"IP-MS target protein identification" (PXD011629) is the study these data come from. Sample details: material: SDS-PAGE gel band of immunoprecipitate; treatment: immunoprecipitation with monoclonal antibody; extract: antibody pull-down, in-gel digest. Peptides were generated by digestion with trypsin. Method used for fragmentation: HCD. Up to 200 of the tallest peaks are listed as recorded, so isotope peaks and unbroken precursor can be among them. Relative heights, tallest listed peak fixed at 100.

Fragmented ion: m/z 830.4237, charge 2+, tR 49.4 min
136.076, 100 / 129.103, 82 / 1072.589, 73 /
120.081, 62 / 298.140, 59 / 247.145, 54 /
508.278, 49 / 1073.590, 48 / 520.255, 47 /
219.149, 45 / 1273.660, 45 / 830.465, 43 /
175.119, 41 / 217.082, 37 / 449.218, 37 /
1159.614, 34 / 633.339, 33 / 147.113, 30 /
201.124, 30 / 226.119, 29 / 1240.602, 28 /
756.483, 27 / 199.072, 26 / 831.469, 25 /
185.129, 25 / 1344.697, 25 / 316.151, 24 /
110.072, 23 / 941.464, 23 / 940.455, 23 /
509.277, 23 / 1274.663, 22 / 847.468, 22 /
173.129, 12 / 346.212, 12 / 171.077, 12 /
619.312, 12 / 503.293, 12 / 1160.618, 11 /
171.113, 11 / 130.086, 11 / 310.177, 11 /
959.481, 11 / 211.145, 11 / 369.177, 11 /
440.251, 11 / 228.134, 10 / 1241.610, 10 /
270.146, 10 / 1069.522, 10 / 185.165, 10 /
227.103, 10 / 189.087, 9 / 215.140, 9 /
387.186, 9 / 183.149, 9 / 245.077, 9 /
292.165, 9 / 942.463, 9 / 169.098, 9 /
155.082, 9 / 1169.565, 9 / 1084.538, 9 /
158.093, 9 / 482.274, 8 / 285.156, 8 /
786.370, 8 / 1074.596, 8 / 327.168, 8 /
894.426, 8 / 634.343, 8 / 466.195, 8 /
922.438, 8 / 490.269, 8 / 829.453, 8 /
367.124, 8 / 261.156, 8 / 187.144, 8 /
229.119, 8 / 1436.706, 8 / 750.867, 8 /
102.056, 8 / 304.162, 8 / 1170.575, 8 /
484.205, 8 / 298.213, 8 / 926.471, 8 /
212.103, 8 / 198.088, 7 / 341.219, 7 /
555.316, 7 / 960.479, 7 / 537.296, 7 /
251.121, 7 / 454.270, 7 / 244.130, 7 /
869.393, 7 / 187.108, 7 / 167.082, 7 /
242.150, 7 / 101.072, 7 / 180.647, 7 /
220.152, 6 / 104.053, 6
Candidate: N[+0.9840]TVANSPQTLLAGMNK (high, 98%)
Modifications: deamidation on N1; Chemical formula: C69H118N20O25S; Calculated monoisotopic mass: 1658.8298 Da; Precursor mass error: +1.9 ppm; Matched intensity: 41%; From protein: ATP-binding cassette sub-family E member 1 (ABCE1, P61221); Organism: Homo sapiens
Peak assignments: 147.11 y(1), 261.16 y(2), 449.22 y(4), 520.26 y(5), 633.34 y(6), 847.47 y(8), 1072.59 y(10), 1159.61 y(11), 1273.66 y(12), 1344.70 y(13), 217.08 b(2), 316.15 b(3), 387.19 b(4), 129.10 y(1)-H2O, 130.09 y(1)-NH3, 244.13 y(2)-NH3, 199.07 b(2)-H2O, 298.14 b(3)-H2O, 369.18 b(4)-H2O, 484.21 b(5)-NH3, 189.09 a(2), 242.15 internal LAG, 285.16 internal VAN, 298.21 internal LLA, 327.17 internal PQT, 440.25 internal PQTL, 101.07 imm. Q, 104.05 imm. M, 634.34 y(6) iso1, 1073.59 y(10) iso1, 1074.60 y(10) iso2, 1160.62 y(11) iso1, 1274.66 y(12) iso1